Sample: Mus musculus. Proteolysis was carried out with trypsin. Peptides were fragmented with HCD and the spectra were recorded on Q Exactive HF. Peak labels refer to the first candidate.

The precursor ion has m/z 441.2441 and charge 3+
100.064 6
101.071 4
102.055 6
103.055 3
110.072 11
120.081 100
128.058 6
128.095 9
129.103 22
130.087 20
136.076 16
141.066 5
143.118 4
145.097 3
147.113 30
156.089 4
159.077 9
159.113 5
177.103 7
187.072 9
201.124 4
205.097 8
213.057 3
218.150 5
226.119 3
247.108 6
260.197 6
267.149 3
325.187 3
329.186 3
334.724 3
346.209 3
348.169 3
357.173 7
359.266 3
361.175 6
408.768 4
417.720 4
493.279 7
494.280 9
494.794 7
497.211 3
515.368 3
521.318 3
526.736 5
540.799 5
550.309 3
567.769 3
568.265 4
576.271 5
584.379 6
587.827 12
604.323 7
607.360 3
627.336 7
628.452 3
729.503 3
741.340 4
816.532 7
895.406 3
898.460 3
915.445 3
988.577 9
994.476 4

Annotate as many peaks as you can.
120.081 imm. F
147.113 y1
129.103 y1-H2O
130.087 y1-NH3
587.827 y11 2+
187.072 GE internal
159.077 GE-CO internal
988.577 y9
205.097 b2
494.794 y9 2+
816.532 y7
177.103 a2
260.197 y2
102.055 imm. E
408.768 y7 2+
729.503 y6
550.309 y10-H2O 2+
359.266 y3
515.368 y4
628.452 y5

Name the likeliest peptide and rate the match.
- FGEGDSTIRVIK (0.99)

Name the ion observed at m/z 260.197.
What appears at m/z 260.197 is y2, namely the last 2 residues (IK), charge 1+.